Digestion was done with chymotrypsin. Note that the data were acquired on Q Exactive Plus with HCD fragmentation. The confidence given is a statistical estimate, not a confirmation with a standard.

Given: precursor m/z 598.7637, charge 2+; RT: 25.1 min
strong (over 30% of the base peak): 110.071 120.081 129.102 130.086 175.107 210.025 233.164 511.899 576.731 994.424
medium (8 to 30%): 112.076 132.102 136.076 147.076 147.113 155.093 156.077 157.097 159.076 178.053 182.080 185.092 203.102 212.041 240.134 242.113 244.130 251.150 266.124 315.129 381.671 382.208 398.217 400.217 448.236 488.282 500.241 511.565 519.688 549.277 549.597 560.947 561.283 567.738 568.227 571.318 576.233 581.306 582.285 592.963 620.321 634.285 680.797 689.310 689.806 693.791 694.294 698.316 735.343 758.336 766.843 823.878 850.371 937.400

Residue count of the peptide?
11 amino acid residues.

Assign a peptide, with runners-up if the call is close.
TTGSDDATC[+57.0215]RL
Estimated confidence: 0.99

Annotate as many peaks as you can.
132.102 -> y1 | 448.236 -> y3 | 549.277 -> y4 | 620.321 -> y5 | 735.343 -> y6 | 850.371 -> y7 | 937.400 -> y8 | 994.424 -> y9 | 203.102 -> b2 | 185.092 -> b2-H2O | 242.113 -> b3-H2O | 175.107 -> a2